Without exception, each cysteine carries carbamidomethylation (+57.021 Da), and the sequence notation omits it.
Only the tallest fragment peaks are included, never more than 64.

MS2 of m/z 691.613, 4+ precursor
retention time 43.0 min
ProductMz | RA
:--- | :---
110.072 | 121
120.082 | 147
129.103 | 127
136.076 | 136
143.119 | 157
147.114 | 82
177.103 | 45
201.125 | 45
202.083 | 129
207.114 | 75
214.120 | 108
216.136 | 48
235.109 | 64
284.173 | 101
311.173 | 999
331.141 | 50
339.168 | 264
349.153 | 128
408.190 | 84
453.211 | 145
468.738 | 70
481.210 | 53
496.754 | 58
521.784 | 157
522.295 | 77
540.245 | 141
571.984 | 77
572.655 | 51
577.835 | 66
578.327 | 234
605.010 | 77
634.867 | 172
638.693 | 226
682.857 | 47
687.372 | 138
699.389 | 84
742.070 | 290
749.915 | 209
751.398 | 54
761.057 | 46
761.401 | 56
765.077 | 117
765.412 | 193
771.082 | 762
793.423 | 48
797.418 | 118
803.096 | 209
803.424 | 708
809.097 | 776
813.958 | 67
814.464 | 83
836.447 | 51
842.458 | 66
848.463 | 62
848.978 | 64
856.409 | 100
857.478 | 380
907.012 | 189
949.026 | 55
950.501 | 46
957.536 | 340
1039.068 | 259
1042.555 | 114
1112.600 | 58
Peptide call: (-17.03)-QGAVNSFYTVSKTEILGGGRFGQVHK, very strong, 99%
Elemental formula: C124H191N35O37
Calculated mass: 2762.4140 Da
Explained intensity: 73%
Cleavages seen: 15 of 25
Protein: Myosin light chain kinase family member 4 (MYLK4, Q86YV6)
Residues: 97-122
Measured neutral mass: 2762.423 Da
Fragment ions: a4 311.173, y22 3+ 809.097, y21 3+ 771.082, y16 2+ 857.478, y18 2+ 957.536, y20 3+ 742.070, b4 339.168, y19 2+ 1039.068, y11 2+ 578.327, y18 3+ 638.693, y14 2+ 749.915, y17 2+ 907.012, y12 2+ 634.867, y10 2+ 521.784, imm F 120.082, b5 453.211, b6 540.245, imm Y 136.076, int NS 202.083, int NSF 349.153, y1-H2O 129.103, imm H 110.072, y10 1042.555, int VN 214.120, y2 284.173, y13 2+ 699.389, y15 2+ iso1 814.464, y1 147.114, y16 3+ 571.984, y17 3+ 605.010, int SF-CO 207.114, y15 2+ 813.958, int SF 235.109, y20 2+ 1112.600, y18-NH3 2+ 949.026, int NSF-H2O 331.141, int SK 216.136, int TV 201.125

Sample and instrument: Sample organism: Homo sapiens. Protease used: trypsin. Fragmentation: HCD.